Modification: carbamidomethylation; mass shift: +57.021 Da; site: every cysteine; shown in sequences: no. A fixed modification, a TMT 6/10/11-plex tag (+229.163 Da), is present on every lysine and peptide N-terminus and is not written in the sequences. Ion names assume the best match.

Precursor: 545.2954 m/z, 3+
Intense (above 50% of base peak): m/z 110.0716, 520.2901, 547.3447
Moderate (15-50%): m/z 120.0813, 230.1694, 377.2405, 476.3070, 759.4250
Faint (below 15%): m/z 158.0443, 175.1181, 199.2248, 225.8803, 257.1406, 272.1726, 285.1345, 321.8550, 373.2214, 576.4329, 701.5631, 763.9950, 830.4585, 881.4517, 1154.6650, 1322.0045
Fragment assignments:
175.1181 y(1) +R
272.1726 y(2) +P
373.2214 y(3) +T
520.2901 y(4) +F
377.2405 b(1) +F
476.3070 b(2) +V
547.3447 b(3) +A
759.4250 b(5) +PD
830.4585 b(6) +A
257.1406 FH-CO internal
285.1345 FH internal
110.0716 imm. H
120.0813 imm. F
230.1694 whole tag
Interpretation: FVAPDAFHFTPR
Confidence in the match: 99%
Modified residues: only the fixed ones
Theoretical neutral mass: 1632.8616 Da
Explained intensity: 86%
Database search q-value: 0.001
From protein: High affinity nerve growth factor receptor (NTRK1, P04629)
Observed mass: 1632.864 Da

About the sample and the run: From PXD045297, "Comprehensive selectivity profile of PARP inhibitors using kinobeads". Sample source (organism): Homo sapiens. Conditions of this sample: material: lysate mix of HEK293, K-562, HepG2 cells and placenta; method: kinobeads pull-down, TMT labelled. Protease used: trypsin.